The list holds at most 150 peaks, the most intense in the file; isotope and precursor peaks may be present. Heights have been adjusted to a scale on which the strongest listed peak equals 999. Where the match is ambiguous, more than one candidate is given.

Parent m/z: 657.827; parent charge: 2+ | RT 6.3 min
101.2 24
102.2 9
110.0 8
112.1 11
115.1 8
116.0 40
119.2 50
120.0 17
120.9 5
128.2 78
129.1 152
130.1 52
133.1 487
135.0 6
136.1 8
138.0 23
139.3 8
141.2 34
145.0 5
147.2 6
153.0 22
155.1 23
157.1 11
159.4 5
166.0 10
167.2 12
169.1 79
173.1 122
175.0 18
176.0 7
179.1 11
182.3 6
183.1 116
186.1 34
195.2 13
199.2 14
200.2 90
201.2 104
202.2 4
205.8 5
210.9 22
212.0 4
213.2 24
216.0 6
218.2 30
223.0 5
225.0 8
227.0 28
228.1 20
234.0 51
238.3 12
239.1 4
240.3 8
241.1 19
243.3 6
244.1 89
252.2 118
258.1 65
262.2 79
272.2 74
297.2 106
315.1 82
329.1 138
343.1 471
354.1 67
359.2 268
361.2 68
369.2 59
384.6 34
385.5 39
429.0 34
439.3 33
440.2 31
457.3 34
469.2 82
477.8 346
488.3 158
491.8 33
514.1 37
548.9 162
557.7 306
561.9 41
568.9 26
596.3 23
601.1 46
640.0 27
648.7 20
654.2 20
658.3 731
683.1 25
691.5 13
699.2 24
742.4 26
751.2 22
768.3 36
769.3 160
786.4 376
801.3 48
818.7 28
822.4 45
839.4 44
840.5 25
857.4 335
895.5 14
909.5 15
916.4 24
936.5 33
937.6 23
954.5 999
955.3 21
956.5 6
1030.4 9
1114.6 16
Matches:
1. VTC(cam)PAQGLESRP (99%)
Modifications: carbamidomethylation on C3
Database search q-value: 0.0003
Measured neutral mass: 1313.639 Da
Order not shown by the fragments: V1-T2, Q6-L8
Peak assignments: y1 = 116.0; a2 = 173.1; b2-H2O = 183.1; b2 = 201.2; y2 = 272.2; b3-H2O = 343.1; y3 = 359.2; b3 = 361.2; y9++ = 477.8; y4 = 488.3; y10-H2O++ = 548.9; y10++ = 557.7; y7-H2O = 768.3; y7-NH3 = 769.3; y7 = 786.4; y8-H2O = 839.4; y8 = 857.4; y9-H2O = 936.5; y9-H2O M+1 = 937.6; y9 = 954.5; y9 M+1 = 955.3

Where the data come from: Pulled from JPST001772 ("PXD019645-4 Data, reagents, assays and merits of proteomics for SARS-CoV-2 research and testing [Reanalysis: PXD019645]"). The proteins had been digested by trypsin. The mass spectrometer was Orbitrap Fusion Lumos. Fragments were measured at unit resolution, so match them within 0.5 m/z.